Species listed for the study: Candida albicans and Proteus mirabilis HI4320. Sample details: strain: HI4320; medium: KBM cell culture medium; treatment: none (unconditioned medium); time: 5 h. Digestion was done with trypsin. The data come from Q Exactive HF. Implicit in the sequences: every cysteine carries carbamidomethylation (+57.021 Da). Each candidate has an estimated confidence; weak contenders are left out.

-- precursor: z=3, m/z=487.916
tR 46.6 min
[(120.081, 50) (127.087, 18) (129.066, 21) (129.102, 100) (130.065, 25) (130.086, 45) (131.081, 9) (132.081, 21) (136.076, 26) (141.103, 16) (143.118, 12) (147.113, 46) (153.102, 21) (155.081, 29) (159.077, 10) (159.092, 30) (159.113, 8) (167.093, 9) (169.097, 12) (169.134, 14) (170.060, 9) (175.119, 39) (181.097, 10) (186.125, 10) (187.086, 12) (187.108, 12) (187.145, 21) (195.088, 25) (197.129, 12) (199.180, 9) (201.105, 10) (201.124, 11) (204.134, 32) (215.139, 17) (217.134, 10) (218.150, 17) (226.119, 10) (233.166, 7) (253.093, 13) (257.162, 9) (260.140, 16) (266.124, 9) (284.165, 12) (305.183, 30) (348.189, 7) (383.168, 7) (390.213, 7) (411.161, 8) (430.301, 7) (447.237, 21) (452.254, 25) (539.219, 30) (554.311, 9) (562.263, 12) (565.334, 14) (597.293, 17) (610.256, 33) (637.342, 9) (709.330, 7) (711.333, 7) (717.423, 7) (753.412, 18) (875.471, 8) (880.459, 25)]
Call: ASDHQAVSTLFSAK
Match confidence: 99%
Modifications: none; Calculated mass: 1460.7260 Da; Backbone bonds with an ion: 10 of 13; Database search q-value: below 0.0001; Source protein: Membrane protein (PMI2647, B4EY15); Stretches of unproven order: A1-S2, D3-H4, S8-T9
Ion assignments: 147.11 -> y(1)+, 218.15 -> y(2)+, 305.18 -> y(3)+, 452.25 -> y(4)+, 565.33 -> y(5)+, 753.41 -> y(7)+, 159.08 -> b(2)+, 411.16 -> b(4)+, 539.22 -> b(5)+, 610.26 -> b(6)+, 709.33 -> b(7)+, 129.10 -> y(1)-H2O+, 130.09 -> y(1)-NH3+, 201.12 -> y(2)-NH3+, 131.08 -> a(2)+, 383.17 -> a(4)+, 348.19 -> int. LFS, 120.08 -> immonium F